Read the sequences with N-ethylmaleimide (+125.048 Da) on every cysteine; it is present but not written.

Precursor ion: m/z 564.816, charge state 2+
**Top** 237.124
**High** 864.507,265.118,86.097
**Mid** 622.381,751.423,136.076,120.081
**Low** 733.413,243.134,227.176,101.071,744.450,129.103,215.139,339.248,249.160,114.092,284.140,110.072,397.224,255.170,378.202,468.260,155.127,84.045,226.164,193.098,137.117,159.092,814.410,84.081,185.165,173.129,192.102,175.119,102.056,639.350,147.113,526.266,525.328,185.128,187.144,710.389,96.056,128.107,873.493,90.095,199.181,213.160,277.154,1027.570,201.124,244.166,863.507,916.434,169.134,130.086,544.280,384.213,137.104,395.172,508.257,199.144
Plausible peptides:
#1 TYIEPWLAK(+8.01) [0.99]
Formula: C49[13C]6H81N9[15N]2O14
Matched intensity: 76%
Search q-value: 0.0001
Measured neutral mass: 1127.617 Da
Order taken from the database: none
Assigned peaks:
* 84.05 = E-H2O immonium
* 86.10 = L/I immonium
* 102.06 = E immonium
* 136.08 = Y immonium
* 137.12 = y1-H2O+
* 155.13 = y1+
* 159.09 = W immonium
* 185.13 = internal LA
* 215.14 = internal IE-CO
* 226.16 = y2+
* 237.12 = a2+
* 243.13 = internal IE
* 249.16 = internal YI-CO
* 265.12 = b2+
* 277.15 = internal YI
* 284.14 = internal PW
* 339.25 = y3+
* 378.20 = b3+
* 397.22 = internal PWL
* 468.26 = internal PWLA
* 525.33 = y4+
* 526.27 = internal IEPW
* 622.38 = y5+
* 733.41 = y6-H2O+
* 751.42 = y6+
* 864.51 = y7+
* 1027.57 = y8+

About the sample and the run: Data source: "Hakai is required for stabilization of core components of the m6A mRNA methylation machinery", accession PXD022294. The sample is from Drosophila melanogaster. The sample was digested using trypsin. Instrument: Q Exactive Plus; fragmentation: HCD.